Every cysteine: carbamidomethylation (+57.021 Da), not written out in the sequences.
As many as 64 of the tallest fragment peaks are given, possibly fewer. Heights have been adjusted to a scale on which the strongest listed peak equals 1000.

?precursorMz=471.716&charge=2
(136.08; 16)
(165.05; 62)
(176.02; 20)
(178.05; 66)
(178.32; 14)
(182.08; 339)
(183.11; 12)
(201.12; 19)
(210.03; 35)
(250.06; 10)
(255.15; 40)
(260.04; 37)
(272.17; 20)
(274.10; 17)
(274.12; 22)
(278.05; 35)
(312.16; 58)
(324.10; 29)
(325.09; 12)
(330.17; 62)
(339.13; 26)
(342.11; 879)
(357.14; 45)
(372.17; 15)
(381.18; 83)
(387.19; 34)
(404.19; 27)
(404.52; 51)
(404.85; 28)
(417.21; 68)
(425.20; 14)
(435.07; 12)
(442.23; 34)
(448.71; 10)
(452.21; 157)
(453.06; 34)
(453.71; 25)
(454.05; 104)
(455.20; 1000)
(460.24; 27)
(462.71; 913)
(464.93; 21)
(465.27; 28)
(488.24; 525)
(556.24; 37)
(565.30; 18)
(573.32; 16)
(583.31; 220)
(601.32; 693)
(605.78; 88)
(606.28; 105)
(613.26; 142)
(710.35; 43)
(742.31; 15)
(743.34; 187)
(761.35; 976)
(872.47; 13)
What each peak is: y1+ +Y = 182.08, y2+ +C = 342.11, y3+ +I = 455.20, y4+ +T = 556.24, y5+ +G = 613.26, y6+ +E = 742.31, b2+ +IS = 201.12, b3+ +E = 330.17, b4+ +G = 387.19, b5+ +T = 488.24, b6+ +I = 601.32, b7+ +C = 761.35, y2-H2O+ = 324.10, b2-H2O+ = 183.11, b3-H2O+ = 312.16, b6-H2O+ = 583.31, b7-H2O+ = 743.34, a5+ = 460.24, a6+ = 573.32, prec-H2O++ = 462.71, internal SEG = 274.10, internal IC = 274.12, Y immonium = 136.08
Top candidate: ISEGTICY, probability 99%
PTMs: only the fixed ones; Monoisotopic mass: 941.4164 Da; Matched intensity: 82%; Source protein: Pyruvate carboxylase (pycA, A0A0H3JRU9); Location: 669-676; Observed mass: 941.417 Da; Order not fixed by the main ion series: I1-S2

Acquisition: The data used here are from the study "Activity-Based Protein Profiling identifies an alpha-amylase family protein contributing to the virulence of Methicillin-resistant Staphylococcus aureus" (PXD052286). Taxon: Staphylococcus aureus. Sample conditions: strain: USA300 JE2; material: cells; medium: tryptic soy agar with 100 mM MgCl2; time: 24 h growth; extract: streptavidin enrichment of probe-labelled proteins. Proteins were subjected to digestion with trypsin. Acquisition: CID on LTQ Orbitrap.